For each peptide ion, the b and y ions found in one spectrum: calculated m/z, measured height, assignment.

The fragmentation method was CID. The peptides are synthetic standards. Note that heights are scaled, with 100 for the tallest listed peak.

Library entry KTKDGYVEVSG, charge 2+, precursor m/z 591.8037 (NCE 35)
510.77,100 "b9^2"
554.29,61 "b10^2"
921.47,33 "b8"
792.43,32 "b7"
1020.54,20 "b9"
693.36,15 "b6"
1054.51,14 "y10"
461.24,10 "b8^2"
473.27,9 "b4"
396.72,7 "b7^2"
262.14,6 "y3"
477.23,6 "y9^2"
490.25,6 "y5"
527.76,6 "y10^2"
230.15,5 "b2"
530.29,4 "b5"
710.34,4 "y7"
953.46,4 "y9"
358.24,3 "b3"
391.18,3 "y4"
347.18,2 "b6^2"
825.36,2 "y8"

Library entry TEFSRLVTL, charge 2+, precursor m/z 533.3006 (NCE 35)
833.45,100 "b7"
835.50,66 "y7"
233.15,48 "y2"
467.75,43 "b8^2"
231.10,15 "b2"
688.44,9 "y6"
734.38,8 "b6"
934.50,7 "b8"
417.23,5 "b7^2"
621.30,5 "b5"
378.17,4 "b3"
445.30,4 "y4"
418.26,3 "y7^2"
332.22,1 "y3"

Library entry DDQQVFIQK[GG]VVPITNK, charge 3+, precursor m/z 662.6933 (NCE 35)
572.34,100 "y5"
586.25,38 "b5"
627.38,37 "y10^2"
707.87,31 "b11^2"
700.92,28 "y11^2"
671.41,24 "y6"
570.84,23 "y9^2"
608.80,19 "b9^2"
506.81,16 "y8^2"
733.32,14 "b6"
750.45,12 "y12^2"
770.48,11 "y7"
846.40,11 "b7"
814.48,8 "y13^2"
487.18,7 "b4"
878.51,7 "y14^2"
974.46,4 "b8"
359.12,3 "b3"
362.20,3 "y3"
286.67,2 "y5^2"
336.21,2 "y6^2"
475.29,2 "y4"
231.06,1 "b2"
261.16,1 "y2"
1315.66,1 "b10"

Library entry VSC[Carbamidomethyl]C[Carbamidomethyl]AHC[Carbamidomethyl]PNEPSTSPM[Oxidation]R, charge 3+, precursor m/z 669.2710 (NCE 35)
608.22,100 "b10^2"
791.37,99 "y7"
396.19,56 "y7^2"
1215.43,27 "b10"
607.29,23 "y5"
656.75,18 "b11^2"
910.35,16 "y15^2"
694.32,13 "y6"
419.21,10 "y3"
715.27,10 "b6"
506.24,9 "y4"
543.70,8 "b9^2"
646.27,8 "y11^2"
953.87,8 "y16^2"
875.30,7 "b7"
566.26,6 "y10^2"
830.34,6 "y14^2"
507.17,5 "b4"
750.32,5 "y13^2"
794.30,5 "b14^2"
920.41,5 "y8"
700.26,4 "b12^2"
460.71,3 "y8^2"
1086.39,3 "b9"
347.14,1 "b3"
438.15,1 "b7^2"
486.68,1 "b8^2"

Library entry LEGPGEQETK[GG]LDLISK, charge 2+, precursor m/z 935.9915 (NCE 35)
814.93,100 "y14^2"
786.42,40 "y13^2"
879.45,24 "y15^2"
460.31,17 "y4"
688.42,17 "y6"
575.34,16 "y5"
1031.61,15 "y8"
1288.71,15 "y10"
1160.65,14 "y9"
1637.84,11 "b14"
1411.67,10 "b12"
1183.56,7 "b10"
1296.64,7 "b11"
1524.75,7 "b13"
347.23,6 "y3"
840.37,5 "b8"
583.27,4 "b6"
711.33,4 "b7"
737.89,4 "y12^2"
762.88,4 "b13^2"
862.94,3 "b15^2"
941.42,3 "b9"
1417.75,3 "y11"
397.21,2 "b4"
706.34,2 "b12^2"
709.38,2 "y11^2"
819.42,2 "b14^2"
1474.77,2 "y12"
1628.85,2 "y14"
454.23,1 "b5"
580.83,1 "y9^2"
644.86,1 "y10^2"